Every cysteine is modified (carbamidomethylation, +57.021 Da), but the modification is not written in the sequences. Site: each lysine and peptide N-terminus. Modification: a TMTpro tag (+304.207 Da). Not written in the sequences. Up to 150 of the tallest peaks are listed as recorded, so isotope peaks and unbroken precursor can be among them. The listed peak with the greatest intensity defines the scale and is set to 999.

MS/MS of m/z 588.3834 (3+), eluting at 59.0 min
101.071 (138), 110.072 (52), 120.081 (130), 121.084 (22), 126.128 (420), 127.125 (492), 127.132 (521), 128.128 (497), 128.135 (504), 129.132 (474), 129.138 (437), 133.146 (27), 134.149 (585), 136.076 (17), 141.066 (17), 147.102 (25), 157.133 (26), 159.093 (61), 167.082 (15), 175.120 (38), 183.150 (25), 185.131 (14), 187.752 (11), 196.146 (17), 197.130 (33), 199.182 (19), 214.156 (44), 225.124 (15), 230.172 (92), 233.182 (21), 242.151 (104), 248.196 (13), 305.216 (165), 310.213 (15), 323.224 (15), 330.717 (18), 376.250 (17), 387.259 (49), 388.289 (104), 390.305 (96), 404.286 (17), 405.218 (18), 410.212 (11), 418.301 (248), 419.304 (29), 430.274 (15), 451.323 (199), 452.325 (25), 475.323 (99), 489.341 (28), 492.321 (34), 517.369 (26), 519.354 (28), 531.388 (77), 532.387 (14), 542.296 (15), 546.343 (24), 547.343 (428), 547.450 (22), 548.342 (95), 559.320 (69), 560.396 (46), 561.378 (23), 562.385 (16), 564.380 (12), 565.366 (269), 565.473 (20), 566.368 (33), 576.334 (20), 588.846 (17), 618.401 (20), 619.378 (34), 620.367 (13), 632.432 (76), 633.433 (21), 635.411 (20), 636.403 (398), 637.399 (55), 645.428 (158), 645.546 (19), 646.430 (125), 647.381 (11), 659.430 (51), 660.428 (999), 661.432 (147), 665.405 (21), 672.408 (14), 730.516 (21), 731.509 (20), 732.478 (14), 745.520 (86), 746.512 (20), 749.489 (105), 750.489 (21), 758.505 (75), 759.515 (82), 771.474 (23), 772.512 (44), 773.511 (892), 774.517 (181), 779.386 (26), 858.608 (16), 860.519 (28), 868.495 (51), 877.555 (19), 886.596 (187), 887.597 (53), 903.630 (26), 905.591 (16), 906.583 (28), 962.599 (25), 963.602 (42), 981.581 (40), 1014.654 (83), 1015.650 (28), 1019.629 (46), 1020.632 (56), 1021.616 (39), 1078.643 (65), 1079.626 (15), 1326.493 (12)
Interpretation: LELLLQIANK (99%)
Modifications: only the fixed ones | Chemical formula: C69[13C]14H145N15[15N]4O21 | Monoisotopic mass: 1762.1214 Da | Bond coverage: 9 of 9 | Organism: Mus musculus | Observed mass: 1762.128 Da
Assignments: 101.071 -> immonium Q, 126.128 -> reporter ion, 127.125 -> reporter ion, 127.132 -> reporter ion, 128.128 -> reporter ion, 128.135 -> reporter ion, 129.132 -> reporter ion, 129.138 -> reporter ion, 133.146 -> reporter ion, 134.149 -> reporter ion, 157.133 -> internal IA-CO, 185.131 -> internal IA, 214.156 -> internal LQ-CO, 242.151 -> internal LQ, 305.216 -> whole tag, 390.305 -> a1, 418.301 -> b1, 419.304 -> b1 iso1, 451.323 -> y1, 452.325 -> y1 iso1, 519.354 -> a2, 547.343 -> b2, 548.342 -> b2 iso1, 565.366 -> y2, 566.368 -> y2 iso1, 619.378 -> y3-NH3, 632.432 -> a3, 633.433 -> a3 iso1, 636.403 -> y3, 660.428 -> b3, 661.432 -> b3 iso1, 745.520 -> a4, 749.489 -> y4, 750.489 -> y4 iso1, 773.511 -> b4, 774.517 -> b4 iso1, 858.608 -> a5, 860.519 -> y5-NH3, 877.555 -> y5, 886.596 -> b5, 887.597 -> b5 iso1, 1014.654 -> b6, 1015.650 -> b6 iso1

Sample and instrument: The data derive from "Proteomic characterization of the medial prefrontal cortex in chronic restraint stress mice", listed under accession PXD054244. Species: Mus musculus. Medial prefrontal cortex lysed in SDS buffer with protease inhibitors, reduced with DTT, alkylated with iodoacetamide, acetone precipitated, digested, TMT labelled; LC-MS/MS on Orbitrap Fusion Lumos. Sample conditions: material: medial prefrontal cortex. The protease here was trypsin. Spectra from Orbitrap Fusion Lumos.